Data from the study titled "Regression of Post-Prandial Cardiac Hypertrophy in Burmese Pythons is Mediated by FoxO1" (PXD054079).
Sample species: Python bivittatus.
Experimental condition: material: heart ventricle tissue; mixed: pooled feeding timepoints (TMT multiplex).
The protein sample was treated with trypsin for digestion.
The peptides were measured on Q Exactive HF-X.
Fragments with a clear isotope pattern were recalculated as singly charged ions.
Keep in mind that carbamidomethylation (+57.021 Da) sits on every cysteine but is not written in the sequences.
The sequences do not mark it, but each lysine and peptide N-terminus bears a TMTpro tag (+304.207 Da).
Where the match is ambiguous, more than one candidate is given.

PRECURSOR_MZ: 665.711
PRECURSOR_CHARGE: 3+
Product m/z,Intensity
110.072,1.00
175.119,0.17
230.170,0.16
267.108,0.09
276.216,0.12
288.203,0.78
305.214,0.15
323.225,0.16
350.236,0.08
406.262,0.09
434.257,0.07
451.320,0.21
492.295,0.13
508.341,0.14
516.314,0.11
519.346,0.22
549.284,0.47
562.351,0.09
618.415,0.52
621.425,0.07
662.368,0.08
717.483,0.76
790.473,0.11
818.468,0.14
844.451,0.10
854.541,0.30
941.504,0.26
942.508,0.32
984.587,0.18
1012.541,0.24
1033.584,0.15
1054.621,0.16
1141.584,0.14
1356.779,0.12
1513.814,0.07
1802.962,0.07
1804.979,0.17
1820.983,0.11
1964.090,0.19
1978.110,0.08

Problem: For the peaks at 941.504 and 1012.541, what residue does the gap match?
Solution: The gap amounts to 71.037; the matching residue is alanine (A) at residue mass 71.037.

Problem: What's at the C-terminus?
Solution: Arginine, symbol R.

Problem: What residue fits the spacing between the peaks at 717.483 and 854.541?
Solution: The separation is 137.058, consistent with histidine (H) at residue mass 137.059.

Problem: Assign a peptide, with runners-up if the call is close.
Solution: TLVVHEAPAAADLDIR (confident, 99%)

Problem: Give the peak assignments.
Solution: 110.07 is imm H; 288.20 is y2; 717.48 is b4; 618.42 is b3; 854.54 is b5; 941.50 is y9; 1012.54 is y10; 519.35 is b2; 175.12 is y1; 1054.62 is b7; 305.21 is whole tag; 1141.58 is y11; 492.30 is b6^2+; 516.31 is y4; 844.45 is y8; 406.26 is b1; 267.11 is internal HE

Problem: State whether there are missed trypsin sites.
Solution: No missed cleavages.

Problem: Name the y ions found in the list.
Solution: y1, y2, y4, y8, y9, y10 and y11.

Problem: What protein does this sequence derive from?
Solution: Myosin-binding protein C, cardiac-type-like (LOC103067958, A0A9F2R9T7), residues 253 to 268.